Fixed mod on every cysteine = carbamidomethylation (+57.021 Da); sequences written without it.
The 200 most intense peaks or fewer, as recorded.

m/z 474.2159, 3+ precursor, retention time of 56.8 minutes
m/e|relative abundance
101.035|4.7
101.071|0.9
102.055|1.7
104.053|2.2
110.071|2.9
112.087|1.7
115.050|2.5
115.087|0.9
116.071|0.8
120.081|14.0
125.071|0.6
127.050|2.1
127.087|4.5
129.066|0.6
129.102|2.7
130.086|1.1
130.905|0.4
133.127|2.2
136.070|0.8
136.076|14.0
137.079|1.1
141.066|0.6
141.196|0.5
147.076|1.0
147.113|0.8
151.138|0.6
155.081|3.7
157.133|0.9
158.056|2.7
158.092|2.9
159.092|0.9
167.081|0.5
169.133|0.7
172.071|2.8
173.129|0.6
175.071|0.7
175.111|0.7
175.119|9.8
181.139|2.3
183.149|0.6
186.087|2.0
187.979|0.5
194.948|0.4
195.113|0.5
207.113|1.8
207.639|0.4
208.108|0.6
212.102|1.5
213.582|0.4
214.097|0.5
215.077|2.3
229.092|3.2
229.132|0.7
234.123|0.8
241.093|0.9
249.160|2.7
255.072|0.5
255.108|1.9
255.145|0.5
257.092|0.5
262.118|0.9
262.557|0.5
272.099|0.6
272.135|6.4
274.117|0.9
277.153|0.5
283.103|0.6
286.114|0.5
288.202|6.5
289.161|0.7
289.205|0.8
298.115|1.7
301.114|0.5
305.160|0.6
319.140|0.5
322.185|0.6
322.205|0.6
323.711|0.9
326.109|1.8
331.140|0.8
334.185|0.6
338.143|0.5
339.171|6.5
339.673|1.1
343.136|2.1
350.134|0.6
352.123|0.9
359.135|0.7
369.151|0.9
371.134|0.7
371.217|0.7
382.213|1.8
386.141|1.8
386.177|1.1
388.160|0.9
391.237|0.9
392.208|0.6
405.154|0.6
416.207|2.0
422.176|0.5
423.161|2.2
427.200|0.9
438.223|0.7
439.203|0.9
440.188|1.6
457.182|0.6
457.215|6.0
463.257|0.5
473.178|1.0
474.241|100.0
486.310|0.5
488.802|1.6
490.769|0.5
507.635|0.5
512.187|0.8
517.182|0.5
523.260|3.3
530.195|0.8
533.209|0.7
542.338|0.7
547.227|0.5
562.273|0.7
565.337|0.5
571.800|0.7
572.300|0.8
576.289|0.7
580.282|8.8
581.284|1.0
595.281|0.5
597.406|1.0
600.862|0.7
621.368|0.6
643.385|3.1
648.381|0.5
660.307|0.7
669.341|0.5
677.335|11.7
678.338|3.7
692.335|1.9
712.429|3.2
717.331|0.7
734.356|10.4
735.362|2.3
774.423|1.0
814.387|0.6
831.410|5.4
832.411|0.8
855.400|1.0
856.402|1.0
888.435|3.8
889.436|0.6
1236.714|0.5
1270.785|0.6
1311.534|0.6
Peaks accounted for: 175.119 (y1 +R), 322.185 (y2 +F), 523.260 (y4 +SN), 580.282 (y5 +G), 677.335 (y6 +P), 339.171 (y6++), 734.356 (y7 +G), 831.410 (y8 +P), 416.207 (y8++), 888.435 (y9 +G), 101.035 (b1 +[Carbamyl]-G), 158.056 (b2 +G), 215.077 (b3 +G), 272.099 (b4 +G), 386.141 (b5 +N), 533.209 (b6 +F), 158.092 (y1-NH3), 305.160 (y2-NH3), 562.273 (y5-H2O), 660.307 (y6-NH3), 717.331 (y7-NH3), 814.387 (y8-NH3), 115.050 (internal GG), 127.087 (internal GP-CO), 155.081 (internal GP), 172.071 (internal GN), 212.102 (internal GPG), 229.092 (internal GGN), 234.123 (internal NF-CO), 262.118 (internal NF), 286.114 (internal GGGN), 319.140 (internal GNF), 112.087 (immonium R-NH3), 120.081 (immonium F), 339.673 (y6++ isotope), 581.284 (y5 isotope), 678.338 (y6 isotope), 735.362 (y7 isotope), 832.411 (y8 isotope), 889.436 (y9 isotope)
Proposed sequence: [Carbamyl]-GGGGNFGPGPGSNFR (prob. 99%)
Theoretical neutral mass: 1419.6280 Da
Mass error: -1.5 ppm
Share of listed intensity explained: 35%
Backbone bonds with an ion: 13 of 14
Protein match: Heterogeneous nuclear ribonucleoproteins A2/B1 (HNRNPA2B1, P22626)
Organism: Homo sapiens
Measured neutral mass: 1419.626 Da
Stretches of unproven order: S12-N13

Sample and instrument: Source organism: Homo sapiens. The sample: material: T lymphocyte nuclei; extract: TiO2 phosphopeptide enrichment; silac mix: resting vs IL-2 stimulated 5 min. Peptides were produced with trypsin as the protease. Fragmentation was done with HCD.